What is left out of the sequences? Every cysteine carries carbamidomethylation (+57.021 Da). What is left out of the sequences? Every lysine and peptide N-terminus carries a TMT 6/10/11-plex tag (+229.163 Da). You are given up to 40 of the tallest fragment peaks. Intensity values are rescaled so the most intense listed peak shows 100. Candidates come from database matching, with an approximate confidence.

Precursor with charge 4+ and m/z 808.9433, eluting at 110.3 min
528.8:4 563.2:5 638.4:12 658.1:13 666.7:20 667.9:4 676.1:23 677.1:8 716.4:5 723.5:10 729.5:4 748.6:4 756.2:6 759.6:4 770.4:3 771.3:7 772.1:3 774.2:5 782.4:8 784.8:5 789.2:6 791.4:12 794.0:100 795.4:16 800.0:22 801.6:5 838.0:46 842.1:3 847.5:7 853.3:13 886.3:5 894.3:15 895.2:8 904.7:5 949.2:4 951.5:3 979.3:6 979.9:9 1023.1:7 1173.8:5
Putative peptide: YAVIPLSTNSGLIGWVPHCDTLHALIR (good, 90%)
PTMs: only the fixed ones
Monoisotopic mass: 3231.7430 Da
Taxon: Mus musculus
Ions assigned:
838.0 y14++
666.7 y11++ or b11++
894.3 y15++
853.3 y23+++
638.4 b10++
723.5 b12++
979.9 y17++
1023.1 y18++
716.4 y12++
563.2 b3+

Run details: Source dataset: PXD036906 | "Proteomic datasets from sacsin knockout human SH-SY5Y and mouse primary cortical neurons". This sample is of Mus musculus origin. The digest was prepared with trypsin. Fragmentation method: CID. Fragment tolerance: 0.5 m/z.